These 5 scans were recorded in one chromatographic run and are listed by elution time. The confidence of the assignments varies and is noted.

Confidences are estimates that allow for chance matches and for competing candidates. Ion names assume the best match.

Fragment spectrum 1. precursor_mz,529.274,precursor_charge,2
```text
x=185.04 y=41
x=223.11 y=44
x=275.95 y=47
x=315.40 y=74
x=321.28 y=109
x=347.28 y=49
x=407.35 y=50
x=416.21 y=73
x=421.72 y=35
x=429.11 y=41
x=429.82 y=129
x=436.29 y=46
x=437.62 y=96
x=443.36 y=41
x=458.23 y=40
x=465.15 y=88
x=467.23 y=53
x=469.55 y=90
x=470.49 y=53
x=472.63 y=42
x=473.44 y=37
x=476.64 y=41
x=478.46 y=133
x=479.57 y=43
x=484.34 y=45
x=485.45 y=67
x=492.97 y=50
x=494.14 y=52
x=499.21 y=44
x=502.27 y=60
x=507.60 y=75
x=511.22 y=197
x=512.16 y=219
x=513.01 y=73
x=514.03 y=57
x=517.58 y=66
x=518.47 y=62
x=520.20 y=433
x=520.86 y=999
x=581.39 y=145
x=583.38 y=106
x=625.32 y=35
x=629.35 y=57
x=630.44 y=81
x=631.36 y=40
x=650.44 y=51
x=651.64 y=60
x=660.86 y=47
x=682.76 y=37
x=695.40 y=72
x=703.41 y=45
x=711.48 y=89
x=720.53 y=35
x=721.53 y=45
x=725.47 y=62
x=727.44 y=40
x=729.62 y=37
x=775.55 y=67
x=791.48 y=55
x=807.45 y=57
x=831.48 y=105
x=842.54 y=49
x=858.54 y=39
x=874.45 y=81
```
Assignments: nothing assigned
Putative IDs: unassigned

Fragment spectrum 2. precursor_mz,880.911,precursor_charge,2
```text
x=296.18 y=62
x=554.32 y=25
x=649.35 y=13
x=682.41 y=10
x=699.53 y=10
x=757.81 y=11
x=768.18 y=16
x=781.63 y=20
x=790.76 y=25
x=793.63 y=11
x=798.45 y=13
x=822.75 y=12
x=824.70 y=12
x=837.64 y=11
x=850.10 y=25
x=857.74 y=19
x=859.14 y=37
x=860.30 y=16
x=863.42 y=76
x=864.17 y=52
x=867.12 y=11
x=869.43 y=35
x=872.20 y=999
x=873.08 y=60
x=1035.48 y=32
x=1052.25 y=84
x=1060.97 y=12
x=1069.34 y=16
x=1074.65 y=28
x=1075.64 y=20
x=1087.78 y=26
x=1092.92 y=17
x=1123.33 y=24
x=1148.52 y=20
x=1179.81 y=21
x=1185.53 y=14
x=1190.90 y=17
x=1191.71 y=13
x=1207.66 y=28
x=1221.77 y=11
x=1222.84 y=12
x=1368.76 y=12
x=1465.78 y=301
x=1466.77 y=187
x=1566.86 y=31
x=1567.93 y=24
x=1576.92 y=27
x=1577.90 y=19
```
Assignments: nothing assigned
Putative IDs: unidentified

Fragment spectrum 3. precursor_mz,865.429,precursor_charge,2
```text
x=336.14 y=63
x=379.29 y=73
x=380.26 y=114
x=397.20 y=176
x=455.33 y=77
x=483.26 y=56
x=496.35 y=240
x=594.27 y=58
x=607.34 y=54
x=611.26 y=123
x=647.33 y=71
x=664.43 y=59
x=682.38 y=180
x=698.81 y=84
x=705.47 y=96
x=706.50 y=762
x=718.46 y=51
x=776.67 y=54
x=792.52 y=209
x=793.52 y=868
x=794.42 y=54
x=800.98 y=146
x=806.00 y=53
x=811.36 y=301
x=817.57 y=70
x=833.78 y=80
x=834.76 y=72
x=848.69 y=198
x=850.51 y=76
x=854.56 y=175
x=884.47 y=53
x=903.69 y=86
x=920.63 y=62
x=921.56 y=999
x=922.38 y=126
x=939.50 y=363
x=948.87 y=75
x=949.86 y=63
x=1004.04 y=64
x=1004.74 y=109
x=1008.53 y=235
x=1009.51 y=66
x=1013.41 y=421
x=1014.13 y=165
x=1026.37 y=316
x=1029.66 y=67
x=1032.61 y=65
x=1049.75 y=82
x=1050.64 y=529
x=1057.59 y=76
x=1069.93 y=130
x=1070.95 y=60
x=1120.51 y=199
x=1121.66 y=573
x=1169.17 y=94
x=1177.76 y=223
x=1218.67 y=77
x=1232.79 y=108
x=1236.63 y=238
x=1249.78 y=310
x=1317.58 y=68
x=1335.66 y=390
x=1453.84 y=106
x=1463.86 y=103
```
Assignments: nothing assigned
Putative IDs: not identified

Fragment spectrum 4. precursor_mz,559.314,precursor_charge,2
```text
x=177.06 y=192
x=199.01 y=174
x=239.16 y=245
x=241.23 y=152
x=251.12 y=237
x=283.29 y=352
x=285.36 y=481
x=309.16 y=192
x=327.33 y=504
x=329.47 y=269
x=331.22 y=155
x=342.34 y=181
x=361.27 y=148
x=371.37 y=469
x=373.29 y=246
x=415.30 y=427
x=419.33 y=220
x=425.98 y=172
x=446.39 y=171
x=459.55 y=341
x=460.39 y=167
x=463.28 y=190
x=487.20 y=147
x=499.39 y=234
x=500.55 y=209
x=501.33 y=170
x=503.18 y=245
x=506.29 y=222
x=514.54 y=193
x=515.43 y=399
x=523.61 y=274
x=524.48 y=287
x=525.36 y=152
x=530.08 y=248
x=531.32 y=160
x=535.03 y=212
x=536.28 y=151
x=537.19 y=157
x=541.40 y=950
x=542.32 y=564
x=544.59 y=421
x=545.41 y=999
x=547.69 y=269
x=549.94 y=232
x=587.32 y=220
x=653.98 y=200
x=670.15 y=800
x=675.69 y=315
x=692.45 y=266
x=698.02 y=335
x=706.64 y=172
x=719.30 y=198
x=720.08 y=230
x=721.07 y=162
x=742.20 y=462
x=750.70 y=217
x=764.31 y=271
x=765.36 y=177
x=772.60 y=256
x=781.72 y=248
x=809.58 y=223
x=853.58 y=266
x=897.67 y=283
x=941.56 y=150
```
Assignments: nothing assigned
Putative IDs: unknown

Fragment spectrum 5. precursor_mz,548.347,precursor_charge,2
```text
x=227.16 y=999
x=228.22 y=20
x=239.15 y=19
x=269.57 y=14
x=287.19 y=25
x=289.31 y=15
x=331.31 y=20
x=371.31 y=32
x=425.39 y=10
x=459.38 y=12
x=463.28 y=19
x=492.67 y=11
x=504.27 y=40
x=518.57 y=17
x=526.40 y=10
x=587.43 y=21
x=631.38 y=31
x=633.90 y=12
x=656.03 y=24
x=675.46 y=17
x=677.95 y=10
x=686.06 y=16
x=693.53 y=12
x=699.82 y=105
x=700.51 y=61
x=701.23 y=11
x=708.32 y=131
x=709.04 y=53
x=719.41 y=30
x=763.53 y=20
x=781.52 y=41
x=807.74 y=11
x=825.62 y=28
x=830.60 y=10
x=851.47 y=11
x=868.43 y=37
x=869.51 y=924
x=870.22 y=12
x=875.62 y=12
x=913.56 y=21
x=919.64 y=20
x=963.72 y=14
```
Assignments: nothing assigned
Putative IDs: unassigned

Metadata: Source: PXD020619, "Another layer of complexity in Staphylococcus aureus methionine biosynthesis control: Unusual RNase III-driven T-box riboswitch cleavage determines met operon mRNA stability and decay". The sample originates from Staphylococcus aureus subsp. aureus str. Newman. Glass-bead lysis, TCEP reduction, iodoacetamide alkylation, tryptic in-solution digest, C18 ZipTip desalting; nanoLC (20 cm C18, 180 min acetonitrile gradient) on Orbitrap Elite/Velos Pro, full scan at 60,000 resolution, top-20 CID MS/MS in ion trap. Protease used: trypsin. The method of fragmentation was CID. Low-resolution MS/MS; allow 0.5 m/z on fragment masses.